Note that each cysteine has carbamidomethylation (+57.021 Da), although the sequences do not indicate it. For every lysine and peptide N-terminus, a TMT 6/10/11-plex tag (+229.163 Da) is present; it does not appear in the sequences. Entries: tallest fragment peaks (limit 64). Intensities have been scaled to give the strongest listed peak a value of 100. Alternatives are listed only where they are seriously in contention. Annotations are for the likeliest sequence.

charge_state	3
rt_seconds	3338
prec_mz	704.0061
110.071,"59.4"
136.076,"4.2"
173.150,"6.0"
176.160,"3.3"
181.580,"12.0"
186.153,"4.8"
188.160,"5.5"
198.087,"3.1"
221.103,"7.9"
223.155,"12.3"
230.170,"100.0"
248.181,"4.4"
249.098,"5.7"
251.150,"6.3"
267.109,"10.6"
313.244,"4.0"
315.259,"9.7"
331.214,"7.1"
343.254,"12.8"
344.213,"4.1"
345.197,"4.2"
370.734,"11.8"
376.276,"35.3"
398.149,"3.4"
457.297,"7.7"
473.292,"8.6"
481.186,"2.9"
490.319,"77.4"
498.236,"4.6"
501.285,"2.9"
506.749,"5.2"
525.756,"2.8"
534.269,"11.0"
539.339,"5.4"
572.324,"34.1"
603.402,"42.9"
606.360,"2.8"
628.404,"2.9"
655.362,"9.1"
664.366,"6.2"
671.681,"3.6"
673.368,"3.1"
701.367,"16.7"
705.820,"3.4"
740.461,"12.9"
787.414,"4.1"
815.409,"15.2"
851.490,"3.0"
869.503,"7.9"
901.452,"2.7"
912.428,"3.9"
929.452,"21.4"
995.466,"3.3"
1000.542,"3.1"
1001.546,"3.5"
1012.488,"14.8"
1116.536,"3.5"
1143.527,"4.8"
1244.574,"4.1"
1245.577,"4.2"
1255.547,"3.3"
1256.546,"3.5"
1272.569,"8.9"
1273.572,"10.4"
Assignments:
376.276,y1 +K
490.319,y2 +N
603.402,y3 +I
740.461,y4 +H
370.734,y4++
869.503,y5 +E
1000.542,y6 +M
343.254,b1 +I
457.297,b2 +N
572.324,b3 +D
701.367,b4 +E
815.409,b5 +N
929.452,b6 +N
473.292,y2-NH3
851.490,y5-H2O
912.428,b6-NH3
1012.488,b7-H3PO4
1143.527,b8-H3PO4
1272.569,b9-H3PO4
315.259,a1
673.368,a4
787.414,a5
901.452,a6
223.155,internal HI-CO
249.098,internal EH-H2O
251.150,internal HI
267.109,internal EH
398.149,internal MEH
110.071,immonium H
230.170,cleaved tag
1001.546,y6 13C
1273.572,b9-H3PO4 13C
Candidate: INDENNT(ph)MEHINK
P(correct): 99%
Molecular formula: C79[13C]8H143N22[15N]2O32PS | Error: -0.1 ppm | Intensity explained: 79% | Backbone bonds with an ion: 12 of 12 | Protein: Uncharacterized protein (PF3D7_1019700, Q8IJK5) | Residues: 974-986 | Protein's organism: Plasmodium falciparum | Neutral mass: 2108.996 Da | Order not shown by the fragments: none

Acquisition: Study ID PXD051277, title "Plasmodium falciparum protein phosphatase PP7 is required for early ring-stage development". Organism(s): Plasmodium falciparum 3D7. Recorded for this sample: strain: 3D7 DiCre PP7-HA:loxP; material: schizonts (saponin-lysed parasite pellet); medium: RPMI 1640 with Albumax II in human erythrocytes; extract: SMOAC phosphopeptide enrichment, basic reversed-phase fractionation; tmt channels: vehicle (DMSO) vs rapamycin-induced PP7 disruption, 5 each; fraction: fraction 4. Proteins were subjected to digestion with trypsin. Note that the data were acquired on Orbitrap Eclipse with HCD fragmentation.